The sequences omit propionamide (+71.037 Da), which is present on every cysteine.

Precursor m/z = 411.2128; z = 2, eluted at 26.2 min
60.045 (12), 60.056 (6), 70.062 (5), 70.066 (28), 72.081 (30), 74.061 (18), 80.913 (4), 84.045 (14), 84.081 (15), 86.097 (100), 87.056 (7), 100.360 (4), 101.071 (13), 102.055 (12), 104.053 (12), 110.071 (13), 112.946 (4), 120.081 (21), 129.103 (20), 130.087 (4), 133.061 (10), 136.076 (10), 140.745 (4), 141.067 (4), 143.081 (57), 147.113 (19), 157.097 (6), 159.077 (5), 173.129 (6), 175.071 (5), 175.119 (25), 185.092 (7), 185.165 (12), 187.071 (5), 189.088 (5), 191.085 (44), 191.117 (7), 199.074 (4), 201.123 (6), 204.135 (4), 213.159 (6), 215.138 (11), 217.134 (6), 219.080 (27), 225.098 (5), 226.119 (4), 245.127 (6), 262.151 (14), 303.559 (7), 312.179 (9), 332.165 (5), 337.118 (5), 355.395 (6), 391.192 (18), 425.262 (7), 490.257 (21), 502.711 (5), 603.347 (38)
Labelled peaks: 175.12 (y1 +R) | 262.15 (y2 +S) | 391.19 (y3 +E) | 490.26 (y4 +V) | 603.35 (y5 +L) | 219.08 (b2 +SM) | 332.17 (b3 +L) | 245.13 (y2-NH3) | 60.05 (a1) | 191.09 (a2) | 185.17 (internal LV-CO) | 213.16 (internal LV) | 72.08 (Imm-V) | 84.05 (Imm-E-H2O) | 86.10 (Imm-L/I) | 102.06 (Imm-E) | 104.05 (Imm-M)
What it could be: {"SMLVESR": "99%"}
Mods: none
Calculated monoisotopic mass: 820.4113 Da
Error: -0.3 ppm
Matched intensity: 50%
Bond coverage: 5 of 6
Observed mass: 820.411 Da

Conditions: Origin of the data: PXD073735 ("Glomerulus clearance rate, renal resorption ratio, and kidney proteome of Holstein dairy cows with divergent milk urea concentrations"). This sample is of Bos taurus origin. Sample conditions: strain: German Holstein; material: kidney cortex and medulla; medium: total mixed ration, 15% crude protein. Digestion protease: trypsin. Spectra from Q Exactive HF.